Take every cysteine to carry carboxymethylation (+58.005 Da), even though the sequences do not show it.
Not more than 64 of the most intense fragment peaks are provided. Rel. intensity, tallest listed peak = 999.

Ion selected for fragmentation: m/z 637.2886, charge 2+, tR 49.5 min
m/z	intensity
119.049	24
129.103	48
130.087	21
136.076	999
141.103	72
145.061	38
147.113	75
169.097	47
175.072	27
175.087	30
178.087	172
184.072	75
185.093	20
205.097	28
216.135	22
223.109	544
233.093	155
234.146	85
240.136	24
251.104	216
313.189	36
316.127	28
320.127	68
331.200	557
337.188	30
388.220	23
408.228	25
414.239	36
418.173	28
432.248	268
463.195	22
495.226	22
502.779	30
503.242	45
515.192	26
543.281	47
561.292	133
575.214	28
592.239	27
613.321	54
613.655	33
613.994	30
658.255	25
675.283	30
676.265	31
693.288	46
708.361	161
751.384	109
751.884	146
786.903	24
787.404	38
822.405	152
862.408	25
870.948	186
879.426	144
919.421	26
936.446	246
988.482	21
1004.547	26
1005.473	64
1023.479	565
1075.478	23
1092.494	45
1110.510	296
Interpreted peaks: y1-18 at 129.10, y1-17 at 130.09, imm Y at 136.08, internal-SG at 145.06, y1 at 147.11, internal-SS at 175.07, internal-PS at 185.09, y2-18 at 216.14, a2 at 223.11, b2-18 at 233.09, y2 at 234.15, b2 at 251.10, y3-18 at 313.19, internal-SGGN at 316.13, b3-18 at 320.13, y3 at 331.20, y4-18 at 414.24, y4 at 432.25, y10-18^2+ at 503.24, y5-18 at 543.28, y5 at 561.29, y6 at 708.36, y7 at 822.41, y8 at 879.43, y9-17 at 919.42, y9 at 936.45, y10-18 at 1005.47, y10 at 1023.48, y11-18 at 1092.49, y11 at 1110.51
Best match: YSSGGNFETPSK - 99%
Modified residues: none | Elemental formula: C55H80N14O21 | Bond coverage: 11 of 11 | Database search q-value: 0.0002 | Observed mass: 1272.563 Da | Residues whose order the peaks leave open: none

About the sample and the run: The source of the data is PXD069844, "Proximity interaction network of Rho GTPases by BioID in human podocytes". The origin of the sample is Homo sapiens. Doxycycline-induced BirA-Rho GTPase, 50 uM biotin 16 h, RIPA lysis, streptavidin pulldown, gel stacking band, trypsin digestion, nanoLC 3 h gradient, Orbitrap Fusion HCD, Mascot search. Sample details: material: immortalized podocytes, streptavidin pulldown; treatment: BioID bait Rac1; genotype: nucleotide-free mutant. Protease for the digest: trypsin. Spectrometer: Orbitrap Fusion.